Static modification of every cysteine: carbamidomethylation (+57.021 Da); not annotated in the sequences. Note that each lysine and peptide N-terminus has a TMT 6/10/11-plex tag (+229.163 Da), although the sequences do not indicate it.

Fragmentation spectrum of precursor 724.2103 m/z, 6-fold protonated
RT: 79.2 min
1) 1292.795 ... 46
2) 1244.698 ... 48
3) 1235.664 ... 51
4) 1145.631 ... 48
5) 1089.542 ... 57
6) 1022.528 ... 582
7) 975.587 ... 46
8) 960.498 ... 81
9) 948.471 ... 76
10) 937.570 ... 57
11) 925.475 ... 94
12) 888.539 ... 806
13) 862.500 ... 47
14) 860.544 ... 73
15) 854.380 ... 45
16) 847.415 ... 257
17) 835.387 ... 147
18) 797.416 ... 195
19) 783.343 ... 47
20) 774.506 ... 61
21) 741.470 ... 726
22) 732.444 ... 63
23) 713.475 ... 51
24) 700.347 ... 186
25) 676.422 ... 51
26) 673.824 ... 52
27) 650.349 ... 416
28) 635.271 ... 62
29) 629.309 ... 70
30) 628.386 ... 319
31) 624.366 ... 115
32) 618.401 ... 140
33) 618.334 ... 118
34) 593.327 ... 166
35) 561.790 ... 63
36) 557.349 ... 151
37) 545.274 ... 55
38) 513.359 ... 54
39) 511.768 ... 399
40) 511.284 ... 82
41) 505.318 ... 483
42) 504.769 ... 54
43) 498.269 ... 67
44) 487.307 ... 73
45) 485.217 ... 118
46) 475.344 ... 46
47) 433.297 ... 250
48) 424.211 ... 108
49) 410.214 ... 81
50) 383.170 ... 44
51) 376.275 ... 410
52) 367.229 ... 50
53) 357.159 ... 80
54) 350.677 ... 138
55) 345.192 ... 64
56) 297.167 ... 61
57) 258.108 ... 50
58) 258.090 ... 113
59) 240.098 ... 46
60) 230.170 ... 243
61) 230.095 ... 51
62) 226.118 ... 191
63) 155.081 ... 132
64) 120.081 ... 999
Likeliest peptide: HMMAFIEQEANEKAEEIDAKAEEEFNIEK
Probability correct: 90%
Modifications: only the fixed ones; Elemental formula: C179[13C]16H307N41[15N]4O61S2; Calculated mass: 4339.2164 Da; Mass error: +0.4 ppm; Bond coverage: 12 of 28; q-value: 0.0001; Precursor neutral mass: 4339.218 Da
Peak labels:
1) 1292.795 ... 46 unassigned
2) 1244.698 ... 48 unassigned
3) 1235.664 ... 51 unassigned
4) 1145.631 ... 48 unassigned
5) 1089.542 ... 57 b7
6) 1022.528 ... 582 unassigned
7) 975.587 ... 46 unassigned
8) 960.498 ... 81 b6
9) 948.471 ... 76 unassigned
10) 937.570 ... 57 unassigned
11) 925.475 ... 94 unassigned
12) 888.539 ... 806 unassigned
13) 862.500 ... 47 unassigned
14) 860.544 ... 73 unassigned
15) 854.380 ... 45 unassigned
16) 847.415 ... 257 b5
17) 835.387 ... 147 unassigned
18) 797.416 ... 195 unassigned
19) 783.343 ... 47 unassigned
20) 774.506 ... 61 unassigned
21) 741.470 ... 726 unassigned
22) 732.444 ... 63 y4
23) 713.475 ... 51 unassigned
24) 700.347 ... 186 b4
25) 676.422 ... 51 unassigned
26) 673.824 ... 52 b9++
27) 650.349 ... 416 unassigned
28) 635.271 ... 62 unassigned
29) 629.309 ... 70 b3
30) 628.386 ... 319 unassigned
31) 624.366 ... 115 unassigned
32) 618.401 ... 140 y3
33) 618.334 ... 118 unassigned
34) 593.327 ... 166 unassigned
35) 561.790 ... 63 unassigned
36) 557.349 ... 151 unassigned
37) 545.274 ... 55 b7++
38) 513.359 ... 54 unassigned
39) 511.768 ... 399 unassigned
40) 511.284 ... 82 unassigned
41) 505.318 ... 483 y2
42) 504.769 ... 54 unassigned
43) 498.269 ... 67 b2
44) 487.307 ... 73 y2-H2O
45) 485.217 ... 118 unassigned
46) 475.344 ... 46 unassigned
47) 433.297 ... 250 unassigned
48) 424.211 ... 108 b5++
49) 410.214 ... 81 unassigned
50) 383.170 ... 44 unassigned
51) 376.275 ... 410 y1
52) 367.229 ... 50 b1
53) 357.159 ... 80 unassigned
54) 350.677 ... 138 b4++
55) 345.192 ... 64 unassigned
56) 297.167 ... 61 unassigned
57) 258.108 ... 50 unassigned
58) 258.090 ... 113 unassigned
59) 240.098 ... 46 unassigned
60) 230.170 ... 243 intact tag
61) 230.095 ... 51 unassigned
62) 226.118 ... 191 unassigned
63) 155.081 ... 132 unassigned
64) 120.081 ... 999 imm. F
Probably co-isolated: VLDALFPCVQGGTTAIPGAFGCGK (4+), giving y2 433.297, b3 557.349, y3 593.327, b4 628.386, y4 650.349, b5 741.470, y5 797.416, b6 888.539, y7 925.475, y8 1022.528

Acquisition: Derived from Mus musculus. Experimental condition: strain: C57BL/6N; sex: male and female mixed in TMT set. Proteins were cut into peptides with trypsin. Fragmentation was carried out by HCD, with Orbitrap Exploris 240 as the instrument.